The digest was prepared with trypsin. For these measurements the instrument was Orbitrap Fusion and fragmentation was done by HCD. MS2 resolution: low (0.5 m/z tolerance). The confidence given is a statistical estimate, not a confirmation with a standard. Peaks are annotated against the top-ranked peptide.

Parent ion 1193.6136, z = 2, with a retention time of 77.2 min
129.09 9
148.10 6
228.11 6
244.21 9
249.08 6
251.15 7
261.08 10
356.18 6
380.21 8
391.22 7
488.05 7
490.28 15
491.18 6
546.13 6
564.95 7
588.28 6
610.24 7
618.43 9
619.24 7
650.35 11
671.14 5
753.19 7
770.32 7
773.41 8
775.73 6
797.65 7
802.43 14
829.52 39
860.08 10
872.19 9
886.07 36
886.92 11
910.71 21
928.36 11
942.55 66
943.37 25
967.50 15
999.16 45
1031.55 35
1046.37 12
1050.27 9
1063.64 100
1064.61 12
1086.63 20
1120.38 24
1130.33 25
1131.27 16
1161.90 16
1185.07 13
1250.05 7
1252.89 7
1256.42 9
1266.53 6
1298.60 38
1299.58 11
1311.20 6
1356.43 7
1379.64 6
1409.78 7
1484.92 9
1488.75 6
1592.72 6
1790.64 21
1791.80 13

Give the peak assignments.
148.10: y1 | 261.08: y2 | 1409.78: y12 | 228.11: b2 | 391.22: b3 | 490.28: b4 | 618.43: b5 | 829.52: b14++ | 886.07: b15++ | 942.55: b16++ | 1063.64: b18++ | 244.21: y2-NH3 | 802.43: a7 | 1086.63: a9 | 1120.38: b19++ or y19-H2O++ | 491.18: b4 iso1

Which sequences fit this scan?
KVYVKPDM[Oxidation]HLEGEDLLLEIE
Chance of being right: 0.99
Other candidates: none

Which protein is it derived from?
Pyruvate carboxylase (LOC108715122, A0A1L8GCZ4), residues 1158 to 1177.

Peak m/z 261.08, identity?
Ion y2 is the peak at m/z 261.08: the last 2 residues (IE), charge 1+.